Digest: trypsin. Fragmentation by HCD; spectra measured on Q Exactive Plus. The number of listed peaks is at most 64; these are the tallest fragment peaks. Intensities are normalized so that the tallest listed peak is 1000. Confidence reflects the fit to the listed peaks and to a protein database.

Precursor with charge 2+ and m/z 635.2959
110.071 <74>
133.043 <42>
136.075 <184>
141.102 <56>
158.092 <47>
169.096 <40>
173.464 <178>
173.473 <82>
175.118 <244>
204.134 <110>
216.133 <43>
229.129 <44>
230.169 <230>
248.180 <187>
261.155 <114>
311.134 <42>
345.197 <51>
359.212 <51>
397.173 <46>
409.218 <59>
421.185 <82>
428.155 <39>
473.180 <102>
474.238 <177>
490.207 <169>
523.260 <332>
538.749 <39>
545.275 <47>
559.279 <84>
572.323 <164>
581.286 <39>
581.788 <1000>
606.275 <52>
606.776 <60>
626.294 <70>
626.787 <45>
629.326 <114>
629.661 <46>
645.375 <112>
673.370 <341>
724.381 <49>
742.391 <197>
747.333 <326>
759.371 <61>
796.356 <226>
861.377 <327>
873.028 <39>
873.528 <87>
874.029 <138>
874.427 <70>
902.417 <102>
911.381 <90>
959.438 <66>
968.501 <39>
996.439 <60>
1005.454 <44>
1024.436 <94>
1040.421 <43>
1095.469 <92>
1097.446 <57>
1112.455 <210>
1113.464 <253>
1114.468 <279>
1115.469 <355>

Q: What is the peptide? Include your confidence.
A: [TMT6plex]-EDASN[Deamidated]NYAR (prob. 0.98)

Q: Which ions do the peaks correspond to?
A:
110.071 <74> unassigned
133.043 <42> unassigned
136.075 <184> Y immonium
141.102 <56> unassigned
158.092 <47> y1-17
169.096 <40> unassigned
173.464 <178> unassigned
173.473 <82> unassigned
175.118 <244> y1
204.134 <110> unassigned
216.133 <43> unassigned
229.129 <44> y2-17
230.169 <230> tag ion
248.180 <187> unassigned
261.155 <114> unassigned
311.134 <42> y5-17(2+)
345.197 <51> unassigned
359.212 <51> b1
397.173 <46> unassigned
409.218 <59> y3
421.185 <82> unassigned
428.155 <39> unassigned
473.180 <102> unassigned
474.238 <177> b2
490.207 <169> unassigned
523.260 <332> y4
538.749 <39> unassigned
545.275 <47> b3
559.279 <84> unassigned
572.323 <164> unassigned
581.286 <39> unassigned
581.788 <1000> unassigned
606.275 <52> unassigned
606.776 <60> unassigned
626.294 <70> parent-18(2+)
626.787 <45> parent-17(2+)
629.326 <114> unassigned
629.661 <46> unassigned
645.375 <112> unassigned
673.370 <341> unassigned
724.381 <49> unassigned
742.391 <197> unassigned
747.333 <326> b5
759.371 <61> unassigned
796.356 <226> y7
861.377 <327> b6
873.028 <39> unassigned
873.528 <87> unassigned
874.029 <138> unassigned
874.427 <70> unassigned
902.417 <102> unassigned
911.381 <90> y8
959.438 <66> unassigned
968.501 <39> unassigned
996.439 <60> a7
1005.454 <44> unassigned
1024.436 <94> b7
1040.421 <43> unassigned
1095.469 <92> b8
1097.446 <57> unassigned
1112.455 <210> unassigned
1113.464 <253> unassigned
1114.468 <279> unassigned
1115.469 <355> unassigned

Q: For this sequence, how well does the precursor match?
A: Expected m/z 635.2991; deviation -5.0 ppm.

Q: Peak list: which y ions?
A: y1, y3, y4, y7 and y8.

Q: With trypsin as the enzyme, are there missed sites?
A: No missed sites.

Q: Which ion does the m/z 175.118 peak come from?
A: m/z 175.118 is assigned as y1, that is, the last residue (R), charge 1+.